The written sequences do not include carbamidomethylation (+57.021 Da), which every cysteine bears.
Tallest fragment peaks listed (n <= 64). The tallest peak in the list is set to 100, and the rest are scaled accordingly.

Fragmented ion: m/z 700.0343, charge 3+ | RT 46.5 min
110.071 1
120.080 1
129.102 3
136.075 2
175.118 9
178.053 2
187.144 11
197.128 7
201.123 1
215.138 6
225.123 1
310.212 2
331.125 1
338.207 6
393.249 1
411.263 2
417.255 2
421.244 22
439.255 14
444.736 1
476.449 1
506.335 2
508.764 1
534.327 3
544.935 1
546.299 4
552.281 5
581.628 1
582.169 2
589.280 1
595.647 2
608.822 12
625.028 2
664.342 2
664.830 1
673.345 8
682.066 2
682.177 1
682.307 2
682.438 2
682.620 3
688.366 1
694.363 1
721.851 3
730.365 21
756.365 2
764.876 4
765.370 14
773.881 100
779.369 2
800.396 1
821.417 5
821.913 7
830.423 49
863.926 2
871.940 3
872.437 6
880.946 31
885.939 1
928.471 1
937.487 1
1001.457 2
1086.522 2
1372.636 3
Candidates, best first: {"[-17.0265]-QLLTLSNELSQARDENKR": "very high"}
Mods: cyclisation to pyroglutamate on the N-terminus; Theoretical neutral mass: 2097.0814 Da; Error: -0.2 ppm; Explained intensity: 89%; Bond coverage: 13 of 17; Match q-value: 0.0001; Protein: Ezrin (Ezr, P26040); Species: Mus musculus
Peak identities: y1 175.118, int(LT-CO) 187.144, a2 197.128, int(LS) 201.123, int(LT) 215.138, b2 225.123, a3 310.212, int(SNE) 331.125, b3 338.207, a4 411.263, y3 417.255, b4-H2O 421.244, b4 439.255, y7++ 444.736, y8++ 508.764, b5-H2O 534.327, y4 546.299, y9++ 552.281, y10++ 608.822, y11-H2O++ 664.342, y11-NH3++ 664.830, y11++ 673.345, prec-NH3+++ 694.363, y12-NH3++ 721.851, y12++ 730.365, y13-H2O++ 764.876, y13-NH3++ 765.370, y13++ 773.881, y6-NH3 800.396, y14-H2O++ 821.417, y14-NH3++ 821.913, y14++ 830.423, y15-H2O++ 871.940, y15-NH3++ 872.437, y15++ 880.946, y16++ 937.487, y9-NH3 1086.522

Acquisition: The material is from Mus musculus. Experimental condition: material: keratinocytes; genotype: Cre-inducible TurboID-MAP3K1 transgenic. enzyme=trypsin. Mass spectrometer Orbitrap Eclipse, fragmentation HCD.